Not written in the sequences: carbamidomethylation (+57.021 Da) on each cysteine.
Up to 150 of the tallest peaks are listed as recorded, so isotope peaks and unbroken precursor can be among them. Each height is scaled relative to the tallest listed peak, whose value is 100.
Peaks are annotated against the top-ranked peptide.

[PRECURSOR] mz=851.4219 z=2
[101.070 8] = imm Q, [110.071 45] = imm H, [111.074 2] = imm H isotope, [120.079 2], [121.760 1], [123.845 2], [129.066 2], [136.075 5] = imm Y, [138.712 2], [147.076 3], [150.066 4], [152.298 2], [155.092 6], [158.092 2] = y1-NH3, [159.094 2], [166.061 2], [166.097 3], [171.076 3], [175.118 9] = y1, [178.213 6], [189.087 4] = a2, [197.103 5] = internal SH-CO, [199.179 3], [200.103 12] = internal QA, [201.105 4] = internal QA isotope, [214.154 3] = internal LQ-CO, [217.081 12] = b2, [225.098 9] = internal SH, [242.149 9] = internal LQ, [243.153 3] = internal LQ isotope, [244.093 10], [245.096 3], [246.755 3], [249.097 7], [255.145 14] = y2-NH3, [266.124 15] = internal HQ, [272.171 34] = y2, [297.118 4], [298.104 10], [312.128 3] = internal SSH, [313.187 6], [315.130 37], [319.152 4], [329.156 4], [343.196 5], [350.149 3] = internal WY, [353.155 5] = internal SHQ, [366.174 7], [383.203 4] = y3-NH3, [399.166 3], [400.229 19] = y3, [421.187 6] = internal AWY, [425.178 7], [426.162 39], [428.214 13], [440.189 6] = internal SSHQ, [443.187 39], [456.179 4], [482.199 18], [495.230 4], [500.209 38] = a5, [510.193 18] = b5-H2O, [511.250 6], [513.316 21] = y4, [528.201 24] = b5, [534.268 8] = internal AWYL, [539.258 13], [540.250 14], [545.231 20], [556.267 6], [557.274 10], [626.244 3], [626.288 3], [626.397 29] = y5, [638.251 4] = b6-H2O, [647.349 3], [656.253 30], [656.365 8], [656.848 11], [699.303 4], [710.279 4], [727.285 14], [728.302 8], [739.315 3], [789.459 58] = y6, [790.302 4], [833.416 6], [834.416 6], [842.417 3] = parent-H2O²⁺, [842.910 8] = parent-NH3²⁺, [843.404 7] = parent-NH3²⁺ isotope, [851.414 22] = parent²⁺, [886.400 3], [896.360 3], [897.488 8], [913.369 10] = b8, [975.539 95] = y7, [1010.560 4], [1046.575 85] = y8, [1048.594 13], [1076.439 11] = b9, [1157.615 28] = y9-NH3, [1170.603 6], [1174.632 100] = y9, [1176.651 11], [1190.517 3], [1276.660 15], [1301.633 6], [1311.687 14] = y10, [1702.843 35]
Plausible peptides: {"TDSSHQAWYLLQPR": "confident"}
PTMs: none | Formula: C76H112N22O23 | Error: +1.3 ppm | Intensity explained: 60% | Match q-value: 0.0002 | Residues the ladder does not order: T1-D2

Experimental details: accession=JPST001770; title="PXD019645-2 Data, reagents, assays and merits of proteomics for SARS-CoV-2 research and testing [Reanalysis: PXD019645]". Protease: trypsin. MS used: Orbitrap Fusion Lumos.